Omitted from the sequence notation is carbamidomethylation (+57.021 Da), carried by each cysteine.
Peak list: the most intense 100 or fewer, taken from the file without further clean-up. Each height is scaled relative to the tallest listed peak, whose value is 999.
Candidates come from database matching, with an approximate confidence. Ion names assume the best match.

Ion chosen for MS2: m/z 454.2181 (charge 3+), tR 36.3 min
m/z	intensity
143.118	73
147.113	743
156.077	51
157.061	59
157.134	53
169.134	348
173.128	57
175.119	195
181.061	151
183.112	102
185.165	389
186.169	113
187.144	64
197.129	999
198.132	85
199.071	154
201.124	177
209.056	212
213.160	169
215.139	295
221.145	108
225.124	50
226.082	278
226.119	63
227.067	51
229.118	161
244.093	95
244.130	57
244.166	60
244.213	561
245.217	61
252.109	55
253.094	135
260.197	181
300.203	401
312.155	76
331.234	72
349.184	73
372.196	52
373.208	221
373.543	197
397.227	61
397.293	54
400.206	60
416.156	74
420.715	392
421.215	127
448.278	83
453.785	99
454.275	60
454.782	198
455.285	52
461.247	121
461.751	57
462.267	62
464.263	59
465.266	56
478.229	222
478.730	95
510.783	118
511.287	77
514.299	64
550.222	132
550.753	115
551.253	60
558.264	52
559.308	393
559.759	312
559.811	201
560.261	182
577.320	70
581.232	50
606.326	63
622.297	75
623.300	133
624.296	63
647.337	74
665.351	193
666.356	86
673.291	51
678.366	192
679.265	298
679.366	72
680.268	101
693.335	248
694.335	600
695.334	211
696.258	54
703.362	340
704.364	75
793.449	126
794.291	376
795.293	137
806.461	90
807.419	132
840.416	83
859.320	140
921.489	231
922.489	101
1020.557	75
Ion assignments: y1 at 147.113, y2 at 260.197, y3 at 331.234, y7 at 703.362, y8 at 840.416, y8++ at 420.715, y9++ at 478.229, y10++ at 559.759, y10-H2O++ at 550.753, b2-H2O at 225.124, a2 at 215.139, int HGG at 252.109, int YDH at 416.156, y8++ 13C at 421.215, y9++ 13C at 478.730, y10-H2O++ 13C at 551.253, y10++ 13C at 560.261, y7 13C at 704.364
Best hit: EIYDHGGEEALK (99%)
Mods: none
Formula: C59H89N15O22
Precursor mass error: +1.3 ppm
Matched intensity: 22%
Backbone bonds with an ion: 7 of 11
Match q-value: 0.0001
From protein: DnaJ family protein (EHI_022950, C4LUK8)
Position in protein: 73-84
Organism: Entamoeba histolytica
Order taken from the database: E1-I2, G6-E9
Likely interfering peptide: ENPVDKTESTLK [z=3] - b2 at 244.093, y4 at 448.278, y5 at 577.320, y6 at 678.366, y7 at 806.461, y8 at 921.489, y9 at 1020.557

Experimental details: The sample was prepared from Entamoeba histolytica HM-1:IMSS. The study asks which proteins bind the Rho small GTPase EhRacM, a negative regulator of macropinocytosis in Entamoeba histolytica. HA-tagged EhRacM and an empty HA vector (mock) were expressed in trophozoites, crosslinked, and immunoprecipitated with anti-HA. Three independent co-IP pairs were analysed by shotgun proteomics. Recorded for this sample: strain: HM-1:IMSS; material: trophozoites; genotype: empty vector (pEhEx-HA mock); treatment: DSP crosslinking; medium: BIS medium; extract: anti-HA co-immunoprecipitation eluate. Proteolytic enzyme: trypsin. Run on Orbitrap Fusion Lumos.